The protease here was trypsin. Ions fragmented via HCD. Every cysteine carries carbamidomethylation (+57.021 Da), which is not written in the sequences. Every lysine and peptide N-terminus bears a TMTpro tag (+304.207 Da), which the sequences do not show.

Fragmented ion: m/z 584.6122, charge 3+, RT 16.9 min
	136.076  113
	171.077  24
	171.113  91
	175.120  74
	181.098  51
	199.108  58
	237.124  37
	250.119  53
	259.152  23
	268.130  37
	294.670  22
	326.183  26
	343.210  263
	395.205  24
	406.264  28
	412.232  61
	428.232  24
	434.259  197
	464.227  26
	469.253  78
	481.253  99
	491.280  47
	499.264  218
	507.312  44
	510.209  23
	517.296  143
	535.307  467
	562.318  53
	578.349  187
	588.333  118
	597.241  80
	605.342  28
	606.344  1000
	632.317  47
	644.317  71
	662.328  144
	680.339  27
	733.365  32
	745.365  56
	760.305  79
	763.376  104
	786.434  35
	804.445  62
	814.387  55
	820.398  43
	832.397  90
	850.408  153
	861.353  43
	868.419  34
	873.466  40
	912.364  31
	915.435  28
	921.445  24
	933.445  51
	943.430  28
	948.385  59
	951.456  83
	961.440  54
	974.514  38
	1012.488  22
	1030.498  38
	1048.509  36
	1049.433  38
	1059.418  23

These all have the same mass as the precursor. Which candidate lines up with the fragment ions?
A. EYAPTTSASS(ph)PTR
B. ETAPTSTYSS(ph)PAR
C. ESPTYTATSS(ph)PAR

ETAPTSTYSS(ph)PAR, candidate B.

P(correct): 0.99
Peaks accounted for: y1 at 175.12; y3 at 343.21; y4 at 510.21; y5 at 597.24; y6 at 760.31; y7 at 861.35; y8 at 948.39; y9 at 1049.43; b1 at 434.26; b2 at 535.31; b3 at 606.34; b5 at 804.45; y3-NH3 at 326.18; y4-H3PO4 at 412.23; y5-H3PO4 at 499.26; y6-H3PO4 at 662.33; y7-H3PO4 at 763.38; y8-H3PO4 at 850.41; y9-H3PO4 at 951.46; y10-H3PO4 at 1048.51; b2-H2O at 517.30; b3-H2O at 588.33; b5-H2O at 786.43; b6-H2O at 873.47; b7-H2O at 974.51; a1 at 406.26; a2 at 507.31; a3 at 578.35; int. PT-CO at 171.11; int. PT-H2O at 181.10; int. PT at 199.11; Y immonium at 136.08